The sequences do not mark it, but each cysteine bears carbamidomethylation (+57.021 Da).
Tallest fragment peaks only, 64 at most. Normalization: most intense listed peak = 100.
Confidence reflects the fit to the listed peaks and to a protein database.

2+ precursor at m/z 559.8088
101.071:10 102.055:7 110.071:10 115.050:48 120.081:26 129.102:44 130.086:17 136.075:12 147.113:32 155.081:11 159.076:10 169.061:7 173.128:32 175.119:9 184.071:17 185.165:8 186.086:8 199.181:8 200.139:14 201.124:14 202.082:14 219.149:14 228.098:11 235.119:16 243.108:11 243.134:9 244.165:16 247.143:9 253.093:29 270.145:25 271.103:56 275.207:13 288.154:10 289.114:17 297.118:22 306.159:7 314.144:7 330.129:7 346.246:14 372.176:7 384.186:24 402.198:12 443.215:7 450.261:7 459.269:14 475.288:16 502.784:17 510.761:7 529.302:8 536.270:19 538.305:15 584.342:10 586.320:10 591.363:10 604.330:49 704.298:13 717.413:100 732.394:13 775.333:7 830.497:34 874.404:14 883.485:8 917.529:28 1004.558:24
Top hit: [Carbamyl]-ASSLIEEAKK
Confidence: 99%
Chemical formula: C47H83N13O18
Calculated mass: 1117.5979 Da
Mass error: +4.6 ppm
Share of listed intensity explained: 66%
Cleavages seen: 9 of 9
Protein: Talin-1 (TLN1, Q9Y490)
Residues: 1162-1171
Species: Homo sapiens
Measured neutral mass: 1117.603 Da
Order taken from the database: none
Explained peaks: 147.113 (y1); 275.207 (y2); 346.246 (y3); 475.288 (y4); 604.330 (y5); 717.413 (y6); 830.497 (y7); 917.529 (y8); 459.269 (y8 2+); 1004.558 (y9); 502.784 (y9 2+); 115.050 (b1); 202.082 (b2); 289.114 (b3); 402.198 (b4); 129.102 (y1-H2O); 130.086 (y1-NH3); 586.320 (y5-H2O); 450.261 (y8-H2O 2+); 184.071 (b2-H2O); 271.103 (b3-H2O); 384.186 (b4-H2O); 173.128 (int SL-CO); 200.139 (int AK); 201.124 (int SL); 243.134 (int IE); 270.145 (int SSL-H2O); 288.154 (int SSL); 330.129 (int EEA); 372.176 (int IEE); 443.215 (int IEEA); 102.055 (immonium E)

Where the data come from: Sample organism: Homo sapiens. Protein cleavage by trypsin. Fragmentation used: HCD.